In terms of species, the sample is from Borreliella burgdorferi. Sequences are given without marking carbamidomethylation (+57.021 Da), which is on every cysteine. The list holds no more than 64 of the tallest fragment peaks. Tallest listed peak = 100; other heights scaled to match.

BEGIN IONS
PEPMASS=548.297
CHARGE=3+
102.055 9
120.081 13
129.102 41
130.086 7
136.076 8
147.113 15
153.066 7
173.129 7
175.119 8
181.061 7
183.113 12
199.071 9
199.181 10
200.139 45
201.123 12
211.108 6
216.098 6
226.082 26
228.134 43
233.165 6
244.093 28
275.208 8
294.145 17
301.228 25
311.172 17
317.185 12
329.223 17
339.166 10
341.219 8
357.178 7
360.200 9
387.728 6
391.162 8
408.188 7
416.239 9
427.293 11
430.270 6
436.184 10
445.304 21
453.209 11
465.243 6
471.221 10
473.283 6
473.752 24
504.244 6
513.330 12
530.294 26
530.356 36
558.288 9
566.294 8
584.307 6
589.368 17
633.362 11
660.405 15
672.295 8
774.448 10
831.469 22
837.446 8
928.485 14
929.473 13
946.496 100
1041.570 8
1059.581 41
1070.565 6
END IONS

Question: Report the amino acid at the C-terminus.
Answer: Lysine, symbol K.

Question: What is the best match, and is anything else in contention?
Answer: ENINILN[+0.9840]GNASNLKK, confident, 99%

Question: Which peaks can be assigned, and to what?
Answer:
102.055 a1
129.102 y1-H2O
130.086 y1-NH3
147.113 y1
200.139 int. NI-CO
216.098 a2
226.082 b2-H2O
228.134 int. NI
244.093 b2
275.208 y2
339.166 b3-H2O
341.219 int. INI
357.178 b3
387.728 y7²⁺
416.239 y8²⁺
453.209 b4-H2O
465.243 y9-NH3²⁺
471.221 b4
473.752 y9²⁺
530.294 y10²⁺
566.294 b5-H2O
584.307 b5
589.368 y5
660.405 y6
774.448 y7
831.469 y8
928.485 y9-H2O
929.473 y9-NH3
946.496 y9
1041.570 y10-H2O
1059.581 y10

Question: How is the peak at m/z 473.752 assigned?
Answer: It is y9²⁺ at m/z 473.752: the last 9 residues (NGNASNLKK), charge 2+.